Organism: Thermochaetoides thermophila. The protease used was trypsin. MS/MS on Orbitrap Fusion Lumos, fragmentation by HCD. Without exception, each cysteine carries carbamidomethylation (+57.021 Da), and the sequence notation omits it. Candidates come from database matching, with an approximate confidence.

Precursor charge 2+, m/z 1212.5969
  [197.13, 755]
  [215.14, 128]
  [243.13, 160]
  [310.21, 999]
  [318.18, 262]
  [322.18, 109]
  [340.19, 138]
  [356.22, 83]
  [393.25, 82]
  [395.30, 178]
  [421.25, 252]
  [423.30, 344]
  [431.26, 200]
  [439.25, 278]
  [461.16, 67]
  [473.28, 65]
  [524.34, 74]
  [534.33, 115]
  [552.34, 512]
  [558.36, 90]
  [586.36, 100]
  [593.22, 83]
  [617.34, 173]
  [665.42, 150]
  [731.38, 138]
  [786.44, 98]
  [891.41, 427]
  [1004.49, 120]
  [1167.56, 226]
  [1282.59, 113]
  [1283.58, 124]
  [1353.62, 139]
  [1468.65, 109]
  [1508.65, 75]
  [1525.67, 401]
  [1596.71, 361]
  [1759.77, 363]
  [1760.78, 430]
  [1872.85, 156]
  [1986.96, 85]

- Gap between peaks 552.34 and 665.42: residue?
  The gap is 113.08, which matches leucine or isoleucine (L/I), residue mass 113.08.

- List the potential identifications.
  {"EIPVLIYAGDADYICNWLGNK": 0.99}

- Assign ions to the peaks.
  y3 = 318.18, y4 = 431.26, y5 = 617.34, y6 = 731.38, y7 = 891.41, y8 = 1004.49, y9 = 1167.56, y10 = 1282.59, y11 = 1353.62, y12 = 1468.65, y13 = 1525.67, y14 = 1596.71, y15 = 1759.77, y16 = 1872.85, b2 = 243.13, b3 = 340.19, b4 = 439.25, b5 = 552.34, b6 = 665.42, y13-NH3 = 1508.65, b3-H2O = 322.18, b4-H2O = 421.25, b5-H2O = 534.33, a2 = 215.14, a5 = 524.34, internal PV = 197.13, internal IPV = 310.21, internal IPVL = 423.30, internal CNW = 461.16, internal PVLIY = 586.36, y15 13C = 1760.78

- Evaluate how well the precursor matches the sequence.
  Calculated m/z 1212.5988 implies an error of -1.6 ppm.

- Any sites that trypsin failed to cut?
  None present.

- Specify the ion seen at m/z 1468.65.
  m/z 1468.65 is labelled y12, which refers to the last 12 residues (DADYICNWLGNK), charge 1+.